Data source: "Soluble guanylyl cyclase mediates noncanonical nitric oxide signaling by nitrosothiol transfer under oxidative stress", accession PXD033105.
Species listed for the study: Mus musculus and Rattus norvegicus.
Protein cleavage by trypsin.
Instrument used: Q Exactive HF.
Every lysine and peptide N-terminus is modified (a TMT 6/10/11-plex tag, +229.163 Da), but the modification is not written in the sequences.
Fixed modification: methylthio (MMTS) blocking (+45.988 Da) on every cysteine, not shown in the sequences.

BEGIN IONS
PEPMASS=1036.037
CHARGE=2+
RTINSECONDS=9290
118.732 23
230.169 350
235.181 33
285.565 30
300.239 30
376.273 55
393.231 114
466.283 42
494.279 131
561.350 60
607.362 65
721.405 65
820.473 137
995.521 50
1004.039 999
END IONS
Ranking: {"YTLNVM[+15.9949]EDLGEGQK": "very high"}
Modified residues: oxidation on M6 | Explained intensity: 92% | Bonds covered: 7 of 13 | Species: Rattus norvegicus | Stretches of unproven order: M6-E11, G12-Q13
Ion assignments: 230.169 = intact tag, 376.273 = y1, 393.231 = b1, 466.283 = a2, 494.279 = b2, 561.350 = y3, 607.362 = b3, 721.405 = b4, 820.473 = b5, 1004.039 = precursor-CH4SO^2+